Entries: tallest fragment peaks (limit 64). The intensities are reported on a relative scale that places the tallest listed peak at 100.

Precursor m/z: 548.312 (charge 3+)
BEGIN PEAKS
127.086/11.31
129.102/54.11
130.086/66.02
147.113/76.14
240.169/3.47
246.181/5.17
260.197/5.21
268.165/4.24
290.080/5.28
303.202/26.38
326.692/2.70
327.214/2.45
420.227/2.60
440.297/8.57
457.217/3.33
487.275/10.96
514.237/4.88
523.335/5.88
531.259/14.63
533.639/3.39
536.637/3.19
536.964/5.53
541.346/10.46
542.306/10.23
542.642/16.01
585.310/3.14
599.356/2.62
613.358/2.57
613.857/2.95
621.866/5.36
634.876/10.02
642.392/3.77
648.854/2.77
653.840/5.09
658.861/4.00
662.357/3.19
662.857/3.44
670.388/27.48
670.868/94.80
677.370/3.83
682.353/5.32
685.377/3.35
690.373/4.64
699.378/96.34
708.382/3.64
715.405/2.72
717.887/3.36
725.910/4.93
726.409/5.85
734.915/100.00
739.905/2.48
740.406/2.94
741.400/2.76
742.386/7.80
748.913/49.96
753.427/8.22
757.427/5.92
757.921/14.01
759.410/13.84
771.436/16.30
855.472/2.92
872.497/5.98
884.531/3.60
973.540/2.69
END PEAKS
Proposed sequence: [Carbamidomethyl]-RLLTETLGRQDGVK
Confidence: fair
Neutral mass: 1641.914 Da
Ions assigned: 129.102: y1-H2O | 130.086: y1-NH3 | 147.113: y1 | 246.181: y2 | 303.202: y3 | 326.692: b5-H2O++ | 327.214: b2 | 440.297: b3 | 457.217: GRQD internal | 487.275: y9++ | 523.335: b4-H2O | 541.346: b4 | 542.306: prec-H2O+++ | 542.642: prec-NH3+++ | 613.358: b10++ | 613.857: b10++ M+1 | 642.392: a5 | 658.861: y12++ | 662.357: b11-NH3++ | 662.857: b11-NH3++ M+1 | 670.388: b5 | 670.868: b11++ | 690.373: b12-H2O++ | 699.378: b12++ | 715.405: y13++ | 739.905: b13-H2O++ | 740.406: b13-NH3++ | 741.400: y7-H2O | 742.386: y7-NH3 | 748.913: b13++ | 753.427: b6-H2O | 759.410: y7 | 771.436: b6 | 855.472: y8-NH3 | 872.497: y8 | 973.540: y9

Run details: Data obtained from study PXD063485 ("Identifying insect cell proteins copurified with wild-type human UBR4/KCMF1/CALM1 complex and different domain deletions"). The origin of the sample is Trichoplusia ni. Sample conditions: strain: High Five cells; material: purified recombinant human UBR4/KCMF1/CALM1 complex with copurified insect proteins; extract: HisTrap affinity and size-exclusion purification. Protease for the digest: trypsin. Instrument and fragmentation method: Orbitrap Exploris 480, HCD.